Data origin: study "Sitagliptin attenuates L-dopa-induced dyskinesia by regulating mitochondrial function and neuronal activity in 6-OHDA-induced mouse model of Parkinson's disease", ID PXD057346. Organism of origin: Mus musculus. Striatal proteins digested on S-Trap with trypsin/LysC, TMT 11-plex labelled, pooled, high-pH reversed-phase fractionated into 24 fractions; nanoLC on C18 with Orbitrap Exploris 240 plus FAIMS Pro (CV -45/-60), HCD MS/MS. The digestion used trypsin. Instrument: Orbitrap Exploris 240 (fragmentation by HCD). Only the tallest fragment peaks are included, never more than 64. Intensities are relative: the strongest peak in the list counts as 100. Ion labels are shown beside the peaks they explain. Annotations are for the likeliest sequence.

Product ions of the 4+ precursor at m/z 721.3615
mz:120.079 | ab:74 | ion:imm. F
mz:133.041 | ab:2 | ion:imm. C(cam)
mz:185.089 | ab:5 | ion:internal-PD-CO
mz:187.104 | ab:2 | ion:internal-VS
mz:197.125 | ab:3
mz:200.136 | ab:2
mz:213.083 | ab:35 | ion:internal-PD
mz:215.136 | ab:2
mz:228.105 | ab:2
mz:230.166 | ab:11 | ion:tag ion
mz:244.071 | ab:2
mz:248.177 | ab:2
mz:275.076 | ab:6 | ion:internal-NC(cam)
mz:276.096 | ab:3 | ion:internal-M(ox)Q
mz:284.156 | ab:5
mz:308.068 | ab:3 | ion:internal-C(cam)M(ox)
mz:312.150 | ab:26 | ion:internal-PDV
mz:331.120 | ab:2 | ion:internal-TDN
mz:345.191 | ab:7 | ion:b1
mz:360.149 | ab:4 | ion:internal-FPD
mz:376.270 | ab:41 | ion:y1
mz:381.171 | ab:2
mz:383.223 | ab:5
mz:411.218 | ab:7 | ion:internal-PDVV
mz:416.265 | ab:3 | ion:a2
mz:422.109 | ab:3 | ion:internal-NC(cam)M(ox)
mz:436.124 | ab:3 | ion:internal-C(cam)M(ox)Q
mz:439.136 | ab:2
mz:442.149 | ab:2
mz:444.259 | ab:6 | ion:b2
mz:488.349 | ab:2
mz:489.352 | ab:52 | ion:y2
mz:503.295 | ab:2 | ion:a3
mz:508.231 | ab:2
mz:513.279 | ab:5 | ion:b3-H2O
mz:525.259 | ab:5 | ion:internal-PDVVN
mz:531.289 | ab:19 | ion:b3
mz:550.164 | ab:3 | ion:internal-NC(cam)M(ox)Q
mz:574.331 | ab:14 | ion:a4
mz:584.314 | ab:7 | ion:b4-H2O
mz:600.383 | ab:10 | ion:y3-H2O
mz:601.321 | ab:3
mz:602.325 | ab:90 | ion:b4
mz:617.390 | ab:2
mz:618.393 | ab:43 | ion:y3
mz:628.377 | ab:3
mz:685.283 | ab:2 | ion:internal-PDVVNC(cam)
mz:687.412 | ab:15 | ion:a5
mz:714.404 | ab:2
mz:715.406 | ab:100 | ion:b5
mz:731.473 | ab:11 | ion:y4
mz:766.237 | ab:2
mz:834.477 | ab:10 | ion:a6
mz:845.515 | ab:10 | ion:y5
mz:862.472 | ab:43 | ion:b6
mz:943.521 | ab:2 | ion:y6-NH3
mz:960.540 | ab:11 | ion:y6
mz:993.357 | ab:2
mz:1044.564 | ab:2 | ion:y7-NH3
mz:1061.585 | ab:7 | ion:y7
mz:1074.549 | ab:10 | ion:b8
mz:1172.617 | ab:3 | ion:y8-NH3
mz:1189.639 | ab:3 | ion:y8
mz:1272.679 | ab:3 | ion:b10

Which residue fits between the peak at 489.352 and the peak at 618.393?
Subtraction gives 129.041, which matches the residue mass of glutamate (E) (129.043).

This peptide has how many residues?
21 residues.

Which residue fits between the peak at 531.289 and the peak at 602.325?
Observed difference: 71.036. Matching residue: alanine (A). Residue mass: 71.037.

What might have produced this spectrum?
(tmt)-DVSALFPDVVNC(cam)M(ox)QTDNLELK(tmt) (near certain)

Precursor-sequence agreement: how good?
The deviation from the calculated m/z of 721.3725 is -15.2 ppm.

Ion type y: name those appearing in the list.
y1, y2, y3, y4, y5, y6, y7 and y8.

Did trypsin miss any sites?
No missed cleavages.

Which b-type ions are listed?
b1, b2, b3, b4, b5, b6, b8 and b10.